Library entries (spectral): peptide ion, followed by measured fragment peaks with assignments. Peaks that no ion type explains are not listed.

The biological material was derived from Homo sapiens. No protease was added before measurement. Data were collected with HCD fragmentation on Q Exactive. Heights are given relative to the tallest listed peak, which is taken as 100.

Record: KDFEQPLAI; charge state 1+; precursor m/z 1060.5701
<peaks>
{648.30, 100} b(5)+
{929.47, 80} b(8)+
{631.27, 51} b(5)-NH3+
{858.43, 46} b(7)+
{413.28, 36} y(4)+
{502.23, 26} b(4)-H2O+
{630.29, 26} b(5)-H2O+
{84.08, 17} imm(K-NH3)
{355.16, 17} int. EQP
{1043.55, 17} parent-NH3+
{1042.56, 17} parent-H2O+
{541.34, 16} y(5)+
{282.18, 11} int. PLA
{211.14, 11} int. PL
{745.35, 10} b(6)+
{912.45, 10} b(8)-NH3+
{277.12, 9} int. FE
{258.11, 9} int. EQ
{911.46, 9} b(8)-H2O+
{830.45, 8} a(7)+
{520.24, 8} b(4)+
{901.48, 8} a(8)+
{405.18, 7} int. FEQ
{244.13, 7} b(2)+
{841.41, 6} b(7)-NH3+
{840.42, 6} b(7)-H2O+
{391.20, 5} b(3)+
{337.15, 5} int. EQP-H2O
{183.15, 5} int. PL-CO
{263.10, 5} int. DF
{86.10, 5} imm(L/I)
{392.15, 5} int. DFE
{226.12, 4} int. QP
{120.08, 4} imm(F)
</peaks>
Chance of being right: 99%

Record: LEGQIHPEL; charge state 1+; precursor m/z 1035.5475
<peaks>
{678.36, 100} b(6)+
{650.36, 36} a(6)+
{495.26, 25} y(4)+
{757.41, 18} b(7)-H2O+
{477.25, 15} y(4)-H2O+
{793.42, 10} y(7)+
{1017.54, 10} parent-H2O+
{904.45, 9} b(8)+
{358.20, 8} y(3)+
{541.30, 8} b(5)+
{428.21, 8} b(4)+
{235.12, 7} int. HP
{110.07, 6} imm(H)
{86.10, 5} imm(L/I)
{922.46, 4} y(8)+
{251.15, 4} int. IH
{608.34, 3} y(5)+
{660.35, 3} b(6)-H2O+
{775.41, 3} b(7)+
{243.13, 3} b(2)+
{436.23, 3} int. GQIH
{661.33, 3} b(6)-NH3+
{719.37, 2} y(6)-NH3+
</peaks>
Chance of being right: 99%

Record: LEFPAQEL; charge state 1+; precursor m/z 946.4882
<peaks>
{557.29, 100} y(5)+
{297.16, 39} int. PAQ
{704.36, 35} y(6)+
{426.20, 31} int. PAQE
{371.19, 20} y(3)-H2O+
{243.13, 14} b(2)+
{86.10, 14} imm(L/I)
{258.11, 13} int. QE
{444.22, 12} int. FPAQ
{540.27, 12} y(5)-NH3+
{389.20, 12} y(3)+
{686.35, 12} b(6)+
{539.28, 11} y(5)-H2O+
{132.10, 9} y(1)+
{815.39, 9} b(7)+
{70.07, 8} imm(P)
{316.17, 6} int. FPA
{169.10, 6} int. PA
{442.23, 6} y(4)-H2O+
{329.15, 5} int. AQE
{687.34, 5} y(6)-NH3+
{101.07, 5} imm(Q)
{460.24, 5} y(4)+
{120.08, 5} imm(F)
{658.36, 3} a(6)+
{245.13, 3} int. FP
{487.25, 3} b(4)+
{200.10, 3} int. AQ
{215.14, 3} a(2)+
{141.10, 2} int. PA-CO
</peaks>
Chance of being right: 99%

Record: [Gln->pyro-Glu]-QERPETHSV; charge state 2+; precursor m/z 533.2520
<peaks>
{524.25, 100} parent-H2O++
{110.07, 64} imm(H)
{474.71, 62} b(8)++
{431.20, 52} b(7)++
{724.32, 38} b(6)+
{205.12, 27} y(2)+
{623.28, 20} b(5)+
{861.39, 19} b(7)+
{383.20, 16} int. ERP
{102.06, 13} imm(E)
{465.71, 13} b(8)-H2O++
{74.06, 13} imm(T)
{422.19, 10} b(7)-H2O++
{706.32, 10} b(6)-H2O+
{84.04, 7} a(1)+
{187.11, 7} y(2)-H2O+
{118.09, 7} y(1)+
{397.18, 7} b(3)+
</peaks>
Chance of being right: 99%

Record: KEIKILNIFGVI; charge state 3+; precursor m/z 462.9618
<peaks>
{132.10, 100} y(1)+
{120.08, 27} imm(F)
{1156.71, 15} b(10)+
{228.13, 14} int. LN
{200.14, 12} int. LN-CO
{371.23, 10} b(3)+
{578.86, 7} b(10)++
{177.11, 6} b(3)-H2O++
{839.53, 6} b(7)+
{341.22, 5} int. ILN
{952.62, 5} b(8)+
{499.32, 5} b(4)+
{233.16, 5} int. IF-CO
{240.13, 4} b(2)-H2O+
{570.35, 3} b(10)-NH3++
{612.41, 3} b(5)+
{454.30, 3} int. ILNI
{261.16, 3} int. IF
{231.17, 3} y(2)+
{205.10, 3} int. FG
{476.81, 3} b(8)++
{420.27, 2} b(7)++
</peaks>
Chance of being right: 95%